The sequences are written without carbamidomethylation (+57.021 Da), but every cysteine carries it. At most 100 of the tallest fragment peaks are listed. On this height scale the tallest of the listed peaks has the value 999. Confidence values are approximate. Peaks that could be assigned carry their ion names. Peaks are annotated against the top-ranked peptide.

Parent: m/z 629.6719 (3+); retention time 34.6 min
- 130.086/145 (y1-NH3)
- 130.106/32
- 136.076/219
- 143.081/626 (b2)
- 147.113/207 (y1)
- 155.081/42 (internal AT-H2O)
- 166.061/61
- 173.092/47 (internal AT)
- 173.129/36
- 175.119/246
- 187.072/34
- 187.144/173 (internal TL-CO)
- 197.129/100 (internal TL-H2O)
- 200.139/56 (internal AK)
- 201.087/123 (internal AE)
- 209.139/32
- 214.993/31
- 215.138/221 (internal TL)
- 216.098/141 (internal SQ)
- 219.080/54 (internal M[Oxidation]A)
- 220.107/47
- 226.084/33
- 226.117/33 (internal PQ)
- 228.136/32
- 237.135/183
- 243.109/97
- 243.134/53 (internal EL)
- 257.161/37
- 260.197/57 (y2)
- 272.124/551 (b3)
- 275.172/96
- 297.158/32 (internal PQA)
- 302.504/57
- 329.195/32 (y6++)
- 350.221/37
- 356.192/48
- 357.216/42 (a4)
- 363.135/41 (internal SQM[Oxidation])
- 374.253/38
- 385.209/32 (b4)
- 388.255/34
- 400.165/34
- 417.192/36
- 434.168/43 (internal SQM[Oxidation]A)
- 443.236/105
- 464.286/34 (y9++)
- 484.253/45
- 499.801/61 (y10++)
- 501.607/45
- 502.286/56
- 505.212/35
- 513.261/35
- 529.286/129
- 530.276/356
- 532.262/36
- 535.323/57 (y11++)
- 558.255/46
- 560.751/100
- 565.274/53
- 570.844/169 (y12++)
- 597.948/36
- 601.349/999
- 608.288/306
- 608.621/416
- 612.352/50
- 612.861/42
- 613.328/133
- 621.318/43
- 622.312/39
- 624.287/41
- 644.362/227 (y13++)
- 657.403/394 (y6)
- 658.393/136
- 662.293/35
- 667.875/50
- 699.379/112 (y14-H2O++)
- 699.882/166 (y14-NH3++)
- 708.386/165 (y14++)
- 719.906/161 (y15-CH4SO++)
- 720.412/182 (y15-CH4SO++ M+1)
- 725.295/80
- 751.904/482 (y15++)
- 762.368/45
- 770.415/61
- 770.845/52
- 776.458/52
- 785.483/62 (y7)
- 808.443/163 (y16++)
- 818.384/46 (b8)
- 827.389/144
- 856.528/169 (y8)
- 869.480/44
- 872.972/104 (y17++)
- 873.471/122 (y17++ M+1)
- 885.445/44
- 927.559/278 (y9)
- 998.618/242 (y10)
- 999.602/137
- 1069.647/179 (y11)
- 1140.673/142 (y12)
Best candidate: AAELSQM[Oxidation]AAAAAKPQATLK - firm, 99%
Modified residues: oxidation on M7; Elemental formula: C80H139N23O27S; Matched intensity: 54%; Cleavages seen: 14 of 18; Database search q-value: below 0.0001; From protein: Splicing factor 3A subunit 1 (A0A7M7G8I3); Residues: 540-558; Species: Nasonia vitripennis; Measured neutral mass: 1885.994 Da; Order taken from the database: P14-T17

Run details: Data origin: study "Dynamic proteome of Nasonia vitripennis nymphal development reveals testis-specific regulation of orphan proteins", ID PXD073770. This one is from Nasonia vitripennis. Proteolytic enzyme: trypsin. Data acquired on Q Exactive HF.